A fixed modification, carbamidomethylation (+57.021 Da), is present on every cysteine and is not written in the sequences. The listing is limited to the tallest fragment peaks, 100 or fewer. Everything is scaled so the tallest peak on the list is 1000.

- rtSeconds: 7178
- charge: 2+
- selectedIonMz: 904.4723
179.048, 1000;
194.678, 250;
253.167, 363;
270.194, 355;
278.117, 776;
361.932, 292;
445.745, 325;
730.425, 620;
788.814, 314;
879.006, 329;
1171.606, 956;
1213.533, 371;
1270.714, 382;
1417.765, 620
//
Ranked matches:
1) LRPLSYPQTDVFLVC [90%]
Molecular formula: C83H130N20O23S | Theoretical neutral mass: 1806.9338 Da | Bond coverage: 6 of 14 | Source protein: Cell division control protein 42 homolog (CDC42, P60953) | Protein positions: 67-81 | Measured neutral mass: 1806.930 Da
Annotated peaks: 179.05 = y(1); 253.17 = b(2)-NH3; 270.19 = b(2); 278.12 = y(2); 730.43 = b(6); 1171.61 = b(10); 1417.77 = b(12)

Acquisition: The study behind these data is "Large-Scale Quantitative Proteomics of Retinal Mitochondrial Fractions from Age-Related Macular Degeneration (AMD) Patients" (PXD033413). Sample: Homo sapiens. Sample details: material: retinal pigment epithelium, organelle-enriched fraction; clinical group: no AMD (Minnesota Grading System stage 1). Protease used: trypsin. Instrument | Orbitrap Fusion Lumos.